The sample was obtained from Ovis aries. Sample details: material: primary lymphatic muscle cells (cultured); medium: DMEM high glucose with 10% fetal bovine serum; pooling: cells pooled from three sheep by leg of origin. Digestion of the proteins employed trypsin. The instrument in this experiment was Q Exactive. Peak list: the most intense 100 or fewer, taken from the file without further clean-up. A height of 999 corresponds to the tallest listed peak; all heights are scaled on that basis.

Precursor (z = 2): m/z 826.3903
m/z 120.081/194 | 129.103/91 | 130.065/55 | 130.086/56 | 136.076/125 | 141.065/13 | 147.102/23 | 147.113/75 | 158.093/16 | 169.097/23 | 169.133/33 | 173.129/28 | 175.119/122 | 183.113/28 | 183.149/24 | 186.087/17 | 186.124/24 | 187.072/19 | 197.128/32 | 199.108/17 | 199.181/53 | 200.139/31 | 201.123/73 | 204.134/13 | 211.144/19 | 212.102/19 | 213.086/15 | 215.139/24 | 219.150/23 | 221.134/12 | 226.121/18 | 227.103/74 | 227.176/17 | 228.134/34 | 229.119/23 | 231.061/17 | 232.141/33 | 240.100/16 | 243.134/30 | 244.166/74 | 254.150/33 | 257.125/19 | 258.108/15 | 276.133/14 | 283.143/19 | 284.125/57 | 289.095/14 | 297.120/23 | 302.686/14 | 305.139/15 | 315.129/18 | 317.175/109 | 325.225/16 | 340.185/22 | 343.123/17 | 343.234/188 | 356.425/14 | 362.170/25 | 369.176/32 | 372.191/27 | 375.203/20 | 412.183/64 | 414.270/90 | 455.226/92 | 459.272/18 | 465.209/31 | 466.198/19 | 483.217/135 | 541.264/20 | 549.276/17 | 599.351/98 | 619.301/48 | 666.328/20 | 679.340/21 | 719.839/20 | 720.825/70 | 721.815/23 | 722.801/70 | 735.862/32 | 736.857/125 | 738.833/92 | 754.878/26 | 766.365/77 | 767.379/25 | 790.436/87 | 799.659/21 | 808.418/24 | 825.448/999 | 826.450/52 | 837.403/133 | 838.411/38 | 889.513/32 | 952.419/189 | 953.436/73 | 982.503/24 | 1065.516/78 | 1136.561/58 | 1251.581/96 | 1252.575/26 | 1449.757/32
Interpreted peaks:
- y1 +R, 175.119
- y2 +G, 232.141
- y4 +QV, 459.272
- y5 +C[+57.0215], 619.301
- y6 +F, 766.365
- y7 +A, 837.403
- y8 +D, 952.419
- y9 +L, 1065.516
- y10 +A, 1136.561
- y11 +D, 1251.581
- y1-NH3, 158.093
- y13-NH3++, 738.833
- b2-H2O, 141.065
- b3-H2O, 254.150
- a3, 244.166
- Imm-F, 120.081
- y7 iso1, 838.411
- y11 iso1, 1252.575
Best candidate: GTLEDALDAFC[+57.0215]QVGR (confidence 99%)
Molecular formula: C69H110N20O25S | Precursor error: -0.7 ppm | Explained intensity: 24% | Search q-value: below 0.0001 | Observed mass: 1650.766 Da